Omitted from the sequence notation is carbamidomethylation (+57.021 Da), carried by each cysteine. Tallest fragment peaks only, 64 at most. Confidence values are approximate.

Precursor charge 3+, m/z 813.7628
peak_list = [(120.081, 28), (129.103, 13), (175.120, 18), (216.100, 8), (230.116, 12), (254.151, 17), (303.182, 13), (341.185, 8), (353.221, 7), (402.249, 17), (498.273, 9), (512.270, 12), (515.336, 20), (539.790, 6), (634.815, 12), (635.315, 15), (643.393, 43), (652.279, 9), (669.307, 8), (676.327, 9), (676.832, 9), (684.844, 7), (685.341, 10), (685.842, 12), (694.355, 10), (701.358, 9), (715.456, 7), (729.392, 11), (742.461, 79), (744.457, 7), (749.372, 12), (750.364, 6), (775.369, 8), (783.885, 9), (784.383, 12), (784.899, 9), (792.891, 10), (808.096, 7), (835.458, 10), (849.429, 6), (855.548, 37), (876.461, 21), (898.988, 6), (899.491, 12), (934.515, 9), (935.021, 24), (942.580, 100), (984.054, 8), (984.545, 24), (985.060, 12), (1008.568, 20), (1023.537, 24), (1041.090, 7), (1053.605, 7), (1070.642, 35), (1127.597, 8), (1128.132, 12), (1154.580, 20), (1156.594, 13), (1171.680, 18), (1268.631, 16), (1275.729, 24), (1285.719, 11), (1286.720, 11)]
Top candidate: KSEREVFFMNTQSIVQLVQR, probability 0.90
Modifications: none
Molecular formula: C107H175N31O32S
Explained intensity: 67%
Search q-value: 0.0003
Protein: Acetyl-CoA carboxylase 1 (ACACA, Q13085)
Residues: 955-974
Protein's organism: Homo sapiens
What each peak is: [(942.58, "y8"), (742.46, "y6"), (643.39, "y5"), (855.55, "y7"), (1070.64, "y9"), (120.08, "imm(F)"), (1023.54, "b8"), (876.46, "b7"), (515.34, "y4"), (1154.58, "b9"), (175.12, "y1"), (1171.68, "y10"), (402.25, "y3"), (1268.63, "b10"), (635.32, "b10^2 isotope"), (303.18, "y2"), (634.82, "b10^2"), (512.27, "b8^2"), (685.84, "b11^2 isotope"), (784.38, "b13-NH3^2"), (230.12, "int. TQ"), (749.37, "b12^2"), (1286.72, "y11 isotope"), (729.39, "b6"), (1285.72, "y11"), (685.34, "b11^2"), (792.89, "b13^2"), (783.89, "b13-H2O^2"), (676.83, "b11-NH3^2"), (676.33, "b11-H2O^2"), (216.10, "int. NT"), (1053.61, "y9-NH3"), (808.10, "precursor-NH3^3"), (849.43, "b14^2")]

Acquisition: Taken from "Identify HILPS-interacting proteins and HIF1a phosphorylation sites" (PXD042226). The sample was taken from Homo sapiens. Experimental condition: material: RNA pull-down eluate; treatment: bait: biotinylated antisense HILPS RNA (control). Protease: trypsin. Mass spectrometer: Q Exactive. Fragmentation method: HCD.